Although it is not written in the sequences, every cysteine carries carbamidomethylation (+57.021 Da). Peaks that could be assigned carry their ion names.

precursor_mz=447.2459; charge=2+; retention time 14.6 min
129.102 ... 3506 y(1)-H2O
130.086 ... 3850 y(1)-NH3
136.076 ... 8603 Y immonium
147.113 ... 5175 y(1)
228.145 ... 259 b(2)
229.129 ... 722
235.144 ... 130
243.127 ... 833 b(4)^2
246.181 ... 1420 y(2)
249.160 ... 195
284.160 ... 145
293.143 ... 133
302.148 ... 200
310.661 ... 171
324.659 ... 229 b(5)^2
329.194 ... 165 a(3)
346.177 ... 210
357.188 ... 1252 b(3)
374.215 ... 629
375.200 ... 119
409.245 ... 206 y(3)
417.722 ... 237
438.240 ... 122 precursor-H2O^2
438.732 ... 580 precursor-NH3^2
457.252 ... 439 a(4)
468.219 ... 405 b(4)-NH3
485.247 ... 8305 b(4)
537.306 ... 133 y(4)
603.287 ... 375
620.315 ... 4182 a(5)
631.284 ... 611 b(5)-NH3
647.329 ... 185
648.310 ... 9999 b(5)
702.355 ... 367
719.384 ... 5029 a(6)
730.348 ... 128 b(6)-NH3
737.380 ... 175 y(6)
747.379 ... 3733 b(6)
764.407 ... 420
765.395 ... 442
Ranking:
#1 RAEQYVK (99%)
Formula: C39H64N12O12 | Matched intensity: 93% | Backbone bonds with an ion: 6 of 6 | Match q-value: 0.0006 | Precursor neutral mass: 892.477 Da

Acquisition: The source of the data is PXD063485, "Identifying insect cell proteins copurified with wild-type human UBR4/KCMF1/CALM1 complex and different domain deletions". Organism: Trichoplusia ni. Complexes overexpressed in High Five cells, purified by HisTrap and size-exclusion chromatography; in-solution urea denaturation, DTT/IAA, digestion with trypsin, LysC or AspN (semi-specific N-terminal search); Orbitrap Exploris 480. The sample: strain: High Five cells; material: purified recombinant human UBR4/KCMF1/CALM1 complex with copurified insect proteins; extract: HisTrap affinity and size-exclusion purification. Digestion enzyme: trypsin. Acquisition: HCD on Orbitrap Exploris 480.